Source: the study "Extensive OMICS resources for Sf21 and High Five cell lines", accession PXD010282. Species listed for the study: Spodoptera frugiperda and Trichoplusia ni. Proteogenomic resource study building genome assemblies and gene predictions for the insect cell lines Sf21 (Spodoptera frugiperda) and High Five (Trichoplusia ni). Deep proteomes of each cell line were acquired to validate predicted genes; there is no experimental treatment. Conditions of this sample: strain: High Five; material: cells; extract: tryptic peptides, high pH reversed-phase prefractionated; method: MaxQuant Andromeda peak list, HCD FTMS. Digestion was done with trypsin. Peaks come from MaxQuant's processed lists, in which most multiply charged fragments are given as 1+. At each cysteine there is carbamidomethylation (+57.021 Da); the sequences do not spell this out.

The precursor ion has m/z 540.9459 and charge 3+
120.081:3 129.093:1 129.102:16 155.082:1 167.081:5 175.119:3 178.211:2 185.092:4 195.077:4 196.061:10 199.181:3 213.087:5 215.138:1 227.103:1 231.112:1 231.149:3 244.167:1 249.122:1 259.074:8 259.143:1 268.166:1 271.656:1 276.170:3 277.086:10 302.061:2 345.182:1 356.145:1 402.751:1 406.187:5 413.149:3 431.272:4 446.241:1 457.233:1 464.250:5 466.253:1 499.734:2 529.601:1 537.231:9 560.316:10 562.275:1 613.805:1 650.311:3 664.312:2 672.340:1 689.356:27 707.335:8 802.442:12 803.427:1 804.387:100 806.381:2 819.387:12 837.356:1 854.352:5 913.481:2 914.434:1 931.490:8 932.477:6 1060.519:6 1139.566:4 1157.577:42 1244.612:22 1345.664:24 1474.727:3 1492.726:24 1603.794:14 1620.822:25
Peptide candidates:
1. KFTSPEELEEQRK (prob. 99%)
Modifications: none; Monoisotopic mass: 1619.8155 Da; Mass error: +0.2 ppm; Matched intensity: 56%; Bonds covered: 11 of 12; Precursor neutral mass: 1619.816 Da
Matched peaks: y9 (1157.577) | y5 (689.356) | p (1620.822) | y11 (1345.664) | y12 (1492.726) | y10 (1244.612) | y1-H2O (129.102) | b7 (819.387) | y6 (802.442) | y4 (560.316) | y7 (931.490) | y8 (1060.519) | b8 (932.477) | int(SP-H2O) (167.081) | b4 (464.250) | y3 (431.272) | int(SP) (185.092) | y9-H2O (1139.566) | imm(F) (120.081) | b12 (1474.727) | b2 (276.170) | y7-H2O (913.481) | y10-H2O++ (613.805) | b6-H2O (672.340) | b4-H2O (446.241) | b2-NH3 (259.143) | int(PE) (227.103) | int(PEE) (356.145) | y5++ (345.182) | y4-H2O++ (271.656) | int(FT-H2O) (231.112) | int(FT) (249.122)